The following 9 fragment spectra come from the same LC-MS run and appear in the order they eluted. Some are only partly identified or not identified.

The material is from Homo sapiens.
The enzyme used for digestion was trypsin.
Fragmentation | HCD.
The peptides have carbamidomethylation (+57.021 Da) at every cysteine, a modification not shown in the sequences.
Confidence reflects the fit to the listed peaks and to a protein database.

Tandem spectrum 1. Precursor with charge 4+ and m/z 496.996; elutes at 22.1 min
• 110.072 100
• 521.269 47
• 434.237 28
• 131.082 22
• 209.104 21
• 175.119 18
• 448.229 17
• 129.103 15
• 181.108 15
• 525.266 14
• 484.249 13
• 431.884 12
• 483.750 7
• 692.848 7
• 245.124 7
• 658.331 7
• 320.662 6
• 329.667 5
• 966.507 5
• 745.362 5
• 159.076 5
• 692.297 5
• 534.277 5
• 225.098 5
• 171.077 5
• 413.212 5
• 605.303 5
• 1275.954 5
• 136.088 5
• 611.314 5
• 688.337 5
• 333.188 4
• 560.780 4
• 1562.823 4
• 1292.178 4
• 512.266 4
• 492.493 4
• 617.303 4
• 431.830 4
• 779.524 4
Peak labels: 175.12 y1 +R, 333.19 y3 +AS, 434.24 y4 +T, 521.27 y5 +S, 658.33 y6 +H, 329.67 y6 2+, 745.36 y7 +S, 688.34 y14 2+, 209.10 b2 +HA, 512.27 b4 +FR, 448.23 b8 2+, 966.51 b9 +A, 483.75 b9 2+, 534.28 b10 2+ +T, 245.12 y2-NH3, 320.66 y6-H2O 2+, 525.27 b10-H2O 2+, 560.78 b11-H2O 2+, 611.31 b12-H2O 2+, 181.11 a2, 492.49 precursor-NH3 4+, 131.08 internal-AS-CO, 159.08 internal-AS, 225.10 internal-SH, 110.07 immonium H, 484.25 b9 2+ 13C
Proposed peptides:
1. HAFRPTNAATATSHSTASR isolated at M+1 80%
2. HAFRPTN(deam)AATATSHSTASR 10%
The 1 Da shift has two readings: isotope or deamidation.
Taxon: Homo sapiens

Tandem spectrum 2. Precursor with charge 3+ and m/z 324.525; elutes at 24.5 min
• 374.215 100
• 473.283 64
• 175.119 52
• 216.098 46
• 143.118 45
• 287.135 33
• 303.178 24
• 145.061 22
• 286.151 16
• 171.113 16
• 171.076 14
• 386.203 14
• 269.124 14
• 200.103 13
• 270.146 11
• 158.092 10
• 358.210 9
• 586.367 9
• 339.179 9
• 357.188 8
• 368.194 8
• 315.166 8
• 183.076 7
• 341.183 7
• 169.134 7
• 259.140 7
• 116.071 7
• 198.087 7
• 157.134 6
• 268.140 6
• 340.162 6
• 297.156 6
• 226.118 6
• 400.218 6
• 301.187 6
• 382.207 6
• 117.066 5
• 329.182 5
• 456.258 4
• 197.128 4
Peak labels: 175.12 y1 +R, 303.18 y2 +Q, 374.22 y3 +A, 473.28 y4 +V, 586.37 y5 +I, 171.11 b2 +AV, 315.17 b4 +SG, 386.20 b5 +A, 158.09 y1-NH3, 286.15 y2-NH3, 357.19 y3-NH3, 456.26 y4-NH3, 297.16 b4-H2O, 368.19 b5-H2O, 143.12 a2, 358.21 a5, 117.07 internal-SG-CO, 145.06 internal-SG, 198.09 internal-SGA-H2O, 200.10 internal-AQ, 216.10 internal-SGA, 329.18 internal-SGAI
Proposed peptides:
1. AVSGAIVAQR 99%
Elemental formula: C41H74N14O13; Taxon: Homo sapiens

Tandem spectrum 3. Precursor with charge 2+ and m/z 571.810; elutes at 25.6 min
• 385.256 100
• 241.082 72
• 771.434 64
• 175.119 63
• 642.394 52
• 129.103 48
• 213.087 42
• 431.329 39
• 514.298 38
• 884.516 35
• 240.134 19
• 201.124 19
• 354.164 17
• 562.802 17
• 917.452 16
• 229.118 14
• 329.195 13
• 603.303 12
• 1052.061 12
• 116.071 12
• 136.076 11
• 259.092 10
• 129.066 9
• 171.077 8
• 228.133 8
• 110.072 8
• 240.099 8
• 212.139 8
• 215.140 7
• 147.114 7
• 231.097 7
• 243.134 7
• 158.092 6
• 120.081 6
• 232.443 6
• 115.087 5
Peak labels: 175.12 y1 +R, 385.26 y3 +PL, 514.30 y4 +E, 642.39 y5 +K, 771.43 y6 +E, 884.52 y7 +L, 259.09 b2 +(ac)-SE, 158.09 y1-NH3, 241.08 b2-H2O, 354.16 b3-H2O, 231.10 a2, 562.80 precursor-H2O 2+, 215.14 internal-EL-CO, 243.13 internal-EL
Proposed peptides:
1. (ac)-SELEKEPLR 90%
Elemental formula: C49H83N13O18; Taxon: Homo sapiens

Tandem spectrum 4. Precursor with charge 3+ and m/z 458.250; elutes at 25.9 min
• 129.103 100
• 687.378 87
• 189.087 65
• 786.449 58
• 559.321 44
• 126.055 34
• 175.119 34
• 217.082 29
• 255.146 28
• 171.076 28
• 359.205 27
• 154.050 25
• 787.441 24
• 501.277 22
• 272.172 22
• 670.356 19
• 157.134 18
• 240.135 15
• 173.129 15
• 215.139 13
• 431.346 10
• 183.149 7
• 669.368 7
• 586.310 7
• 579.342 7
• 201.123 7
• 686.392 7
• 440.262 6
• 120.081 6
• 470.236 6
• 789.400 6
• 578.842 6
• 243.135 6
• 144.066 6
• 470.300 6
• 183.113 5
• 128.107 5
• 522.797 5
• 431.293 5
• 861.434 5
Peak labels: 175.12 y1 +R, 272.17 y2 +P, 359.21 y3 +S, 559.32 y5 +TV, 687.38 y6 +Q, 786.45 y7 +V, 255.15 y2-NH3, 440.26 y4-H2O, 669.37 y6-H2O, 670.36 y6-NH3, 522.80 y9-NH3 2+, 173.13 internal-TV-CO, 183.11 internal-TV-H2O, 201.12 internal-TV, 120.08 immonium F
Proposed peptides:
1. (carb)-PGNFKVQTVSPR 98%
Elemental formula: C60H97N19O18; Taxon: Homo sapiens

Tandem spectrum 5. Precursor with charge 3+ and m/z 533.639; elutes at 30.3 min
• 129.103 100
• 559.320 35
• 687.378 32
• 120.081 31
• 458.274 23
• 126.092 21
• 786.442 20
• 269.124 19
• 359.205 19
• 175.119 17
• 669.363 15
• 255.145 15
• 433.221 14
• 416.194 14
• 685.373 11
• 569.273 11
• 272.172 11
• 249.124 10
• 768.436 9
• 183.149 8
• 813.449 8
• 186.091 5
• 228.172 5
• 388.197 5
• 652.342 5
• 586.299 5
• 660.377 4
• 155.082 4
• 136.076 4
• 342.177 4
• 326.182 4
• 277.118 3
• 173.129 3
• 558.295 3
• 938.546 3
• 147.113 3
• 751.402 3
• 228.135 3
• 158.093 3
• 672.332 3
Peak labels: 175.12 y1 +R, 272.17 y2 +P, 359.21 y3 +S, 458.27 y4 +V, 559.32 y5 +T, 687.38 y6 +Q, 786.44 y7 +V, 685.37 b6, 158.09 y1-NH3, 255.15 y2-NH3, 342.18 y3-NH3, 669.36 y6-H2O, 768.44 y7-H2O, 155.08 internal-PG, 228.14 internal-VQ, 228.17 internal-KV, 269.12 internal-PGN, 416.19 internal-PGNF, 120.08 immonium F
Proposed peptides:
1. (ac)-VKPGNFKVQTVSPR 98%
Elemental formula: C72H119N21O20; Taxon: Homo sapiens

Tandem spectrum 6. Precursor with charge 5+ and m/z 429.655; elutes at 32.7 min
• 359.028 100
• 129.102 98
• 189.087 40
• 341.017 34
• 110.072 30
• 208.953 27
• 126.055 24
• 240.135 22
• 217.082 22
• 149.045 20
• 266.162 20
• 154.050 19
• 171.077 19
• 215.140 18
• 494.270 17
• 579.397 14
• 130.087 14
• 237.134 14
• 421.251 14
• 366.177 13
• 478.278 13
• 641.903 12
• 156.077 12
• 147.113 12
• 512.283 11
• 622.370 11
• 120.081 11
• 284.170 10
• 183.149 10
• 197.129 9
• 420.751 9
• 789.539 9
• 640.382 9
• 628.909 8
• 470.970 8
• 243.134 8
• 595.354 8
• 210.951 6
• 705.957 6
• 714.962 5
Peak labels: 147.11 y1 +K, 284.17 y2 +H, 512.28 y4 +EV, 640.38 y5 +K, 714.96 y12 2+, 217.08 b2 +SE, 129.10 y1-H2O, 130.09 y1-NH3, 266.16 y2-H2O, 494.27 y4-H2O, 622.37 y5-H2O, 705.96 y12-H2O 2+, 189.09 a2, 366.18 internal-EVH, 579.40 internal-PLRVI, 110.07 immonium H
Proposed peptides:
1. SELEKEPLRVIPLKEVHK 90%
Elemental formula: C97H166N26O28; Taxon: Homo sapiens

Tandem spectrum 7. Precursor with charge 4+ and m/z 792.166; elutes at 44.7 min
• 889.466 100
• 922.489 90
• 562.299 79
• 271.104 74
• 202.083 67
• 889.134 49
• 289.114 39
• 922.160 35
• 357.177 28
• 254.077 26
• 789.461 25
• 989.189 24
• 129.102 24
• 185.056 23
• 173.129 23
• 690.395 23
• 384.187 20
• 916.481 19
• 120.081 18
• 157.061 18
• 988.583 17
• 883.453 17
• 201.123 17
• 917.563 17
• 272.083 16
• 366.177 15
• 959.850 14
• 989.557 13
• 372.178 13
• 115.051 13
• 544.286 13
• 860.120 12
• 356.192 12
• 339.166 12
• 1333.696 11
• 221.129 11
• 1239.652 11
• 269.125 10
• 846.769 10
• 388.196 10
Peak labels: 562.30 y5, 690.40 y6 +K, 789.46 y7 +V, 917.56 y8 +K, 860.12 y22 3+, 889.13 y23 3+ +S, 922.16 y24 3+ +V, 959.85 y25 3+ +L, 202.08 b2 +SN, 289.11 b3 +S, 129.10 y1-H2O, 185.06 b2-NH3, 271.10 b3-H2O, 384.19 b4-H2O, 173.13 internal-SL-CO, 201.12 internal-SL, 269.13 internal-PGN, 120.08 immonium F, 889.47 y23 3+ 13C, 922.49 y24 3+ 13C
Proposed peptides:
1. SNSLVSTFTMEKRGFYESLAKVKPGNFK 90%
Elemental formula: C143H225N37O42S; Taxon: Homo sapiens

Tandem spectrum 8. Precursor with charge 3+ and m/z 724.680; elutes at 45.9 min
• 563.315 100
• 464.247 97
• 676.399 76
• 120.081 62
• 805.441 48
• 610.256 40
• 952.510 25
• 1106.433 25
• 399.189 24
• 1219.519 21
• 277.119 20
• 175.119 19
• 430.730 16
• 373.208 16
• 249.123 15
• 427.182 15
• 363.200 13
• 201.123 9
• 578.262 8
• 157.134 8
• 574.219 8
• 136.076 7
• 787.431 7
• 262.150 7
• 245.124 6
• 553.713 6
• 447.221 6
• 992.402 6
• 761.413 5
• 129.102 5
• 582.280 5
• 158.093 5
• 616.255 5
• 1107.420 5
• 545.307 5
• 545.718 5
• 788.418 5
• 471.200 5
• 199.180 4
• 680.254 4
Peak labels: 175.12 y1 +R, 262.15 y2 +S, 363.20 y3 +T, 464.25 y4 +T, 563.32 y5 +V, 676.40 y6 +I, 805.44 y7 +E, 952.51 y8 +F, 158.09 y1-NH3, 245.12 y2-NH3, 447.22 y4-NH3, 545.31 y5-H2O, 787.43 y7-H2O, 788.42 y7-NH3, 427.18 b4-NH3, 574.22 b5-NH3, 545.72 b9-NH3 2+, 201.12 internal-VT, 249.12 internal-FE-CO, 277.12 internal-FE, 120.08 immonium F
Proposed peptides:
1. QSDIM(ox)MRDNLFEIVTTSR 75%
2. QSDIMM(ox)RDNLFEIVTTSR 10%
Positional isomers that this scan does not fully resolve.
Taxon: Homo sapiens

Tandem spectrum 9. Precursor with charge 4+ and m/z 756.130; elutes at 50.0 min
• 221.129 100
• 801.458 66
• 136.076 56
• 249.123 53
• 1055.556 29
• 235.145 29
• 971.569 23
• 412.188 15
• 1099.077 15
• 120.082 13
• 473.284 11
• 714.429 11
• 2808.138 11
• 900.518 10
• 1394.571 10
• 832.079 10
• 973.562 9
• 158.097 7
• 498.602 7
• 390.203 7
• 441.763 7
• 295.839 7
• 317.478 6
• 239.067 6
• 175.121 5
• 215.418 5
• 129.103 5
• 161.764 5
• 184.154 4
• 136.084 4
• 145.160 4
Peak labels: 175.12 y1 +R, 473.28 y4 +VAQ, 714.43 y7 +GAI, 801.46 y8 +S, 900.52 y9 +V, 971.57 y10 +A, 249.12 b2 +TF, 412.19 b3 +Y, 441.76 y9-H2O 2+, 221.13 a2, 120.08 immonium F, 136.08 immonium Y
Proposed peptides:
1. TFYVQADSPEEMHSWIKAVSGAIVAQR isolated at M+1 90%
Elemental formula: C135H206N36O41S; Taxon: Homo sapiens